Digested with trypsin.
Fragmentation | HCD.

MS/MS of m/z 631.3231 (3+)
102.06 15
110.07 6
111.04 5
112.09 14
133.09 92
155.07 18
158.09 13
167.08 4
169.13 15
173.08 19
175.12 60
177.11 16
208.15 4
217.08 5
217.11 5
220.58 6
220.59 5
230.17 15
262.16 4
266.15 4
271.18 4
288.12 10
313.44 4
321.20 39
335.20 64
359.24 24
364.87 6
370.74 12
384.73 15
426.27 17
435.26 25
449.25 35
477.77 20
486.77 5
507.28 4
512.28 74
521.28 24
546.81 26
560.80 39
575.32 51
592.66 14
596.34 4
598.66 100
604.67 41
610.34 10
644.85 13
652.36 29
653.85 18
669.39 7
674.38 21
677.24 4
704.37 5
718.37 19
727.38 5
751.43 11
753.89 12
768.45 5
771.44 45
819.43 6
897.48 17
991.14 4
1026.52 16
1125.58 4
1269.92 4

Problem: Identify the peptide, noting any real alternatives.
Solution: [TMT6plex]-RGPEVEGS[Phospho]PVSEALR, 99%

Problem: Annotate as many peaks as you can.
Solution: 175.12 -> y1; 359.24 -> y3; 575.32 -> y5; 674.38 -> y6; 771.44 -> y7; 669.39 -> b4; 335.20 -> b4(2+); 768.45 -> b5; 384.73 -> b5(2+); 449.25 -> b6(2+); 477.77 -> b7(2+); 158.09 -> y1-NH3; 271.18 -> y2-NH3; 1026.52 -> y10-H3PO4; 1125.58 -> y11-H3PO4; 426.27 -> b2-NH3; 262.16 -> b3-NH3(2+); 652.36 -> b4-NH3; 751.43 -> b5-NH3; 512.28 -> b8-H3PO4(2+); 560.80 -> b9-H3PO4(2+); 610.34 -> b10-H3PO4(2+); 653.85 -> b11-H3PO4(2+); 718.37 -> b12-H3PO4(2+); 753.89 -> b13-H3PO4(2+); 598.66 -> prec-H3PO4(3+); 217.08 -> internal-SE; 288.12 -> internal-SEA; 102.06 -> Imm-E; 112.09 -> Imm-R-NH3; 230.17 -> whole tag